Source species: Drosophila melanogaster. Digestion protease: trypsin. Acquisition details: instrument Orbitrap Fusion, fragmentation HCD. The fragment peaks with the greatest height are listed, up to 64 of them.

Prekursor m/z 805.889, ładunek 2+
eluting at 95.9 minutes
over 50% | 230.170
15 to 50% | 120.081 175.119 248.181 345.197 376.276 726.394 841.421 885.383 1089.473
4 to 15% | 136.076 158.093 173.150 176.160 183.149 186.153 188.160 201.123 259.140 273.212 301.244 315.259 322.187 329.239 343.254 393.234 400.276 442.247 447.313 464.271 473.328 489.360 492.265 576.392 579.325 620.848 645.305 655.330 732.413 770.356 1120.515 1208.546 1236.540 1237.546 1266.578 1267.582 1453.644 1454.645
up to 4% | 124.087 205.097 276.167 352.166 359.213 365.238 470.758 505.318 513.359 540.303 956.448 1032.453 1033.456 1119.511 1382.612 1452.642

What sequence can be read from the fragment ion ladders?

Given a precursor m/z of 805.889 and a charge of 2+, the neutral mass equals 1609.763 Da.

The y series goes from the C-terminus, and its starting value is water plus a proton (19.018):
y1 175.119: +156.101 = R
y2 276.167: +101.048 = T
y(n) 579.325: +303.158 = a gap consistent with F + R
y(n) 726.394: +147.069 = F
y(n) 841.421: +115.027 = D
y(n) 956.448: +115.027 = D
y(n) 1119.511: +163.063 = Y
y(n) 1266.578: +147.067 = F
Difference between MH+ and the last y ion: 344.19 = D with the terminal +229.16

b series from the N-terminal end, starting value H+ (1.007):
b1 345.197: +344.190 = D with the terminal +229.16
b2 492.265: +147.068 = F
b3 655.330: +163.065 = Y
b4 770.356: +115.026 = D
b5 885.383: +115.027 = D
b6 1032.453: +147.070 = F
b7 1089.473: +57.020 = G
b8 1236.540: +147.067 = F
MH+ - H2O - last b ion: 356.22 = residues left unassigned

Across the two ladders, b 1236.540 to the complement of y 276.167: 99.07 = V

The spectrum matches (tmt)-DFYDDFGFVTR, whose calculated mass is 1609.762 Da.

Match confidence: 99%
Peak assignments: F immonium (120.08) | Y immonium (136.08) | y(1)-NH3 (158.09) | y(1) (175.12) | internal-VT (201.12) | internal-FG (205.10) | whole tag (230.17) | y(2)-NH3 (259.14) | y(2) (276.17) | b(1) (345.20) | internal-FGF (352.17) | a(2) (464.27) | b(2) (492.27) | y(5) (579.33) | b(3) (655.33) | y(6) (726.39) | b(4) (770.36) | y(7) (841.42) | b(5) (885.38) | y(8) (956.45) | b(6) (1032.45) | b(6) iso1 (1033.46) | b(7) (1089.47) | y(9) (1119.51) | y(9) iso1 (1120.52) | a(8) (1208.55) | b(8) (1236.54) | b(8) iso1 (1237.55) | y(10) (1266.58) | y(10) iso1 (1267.58)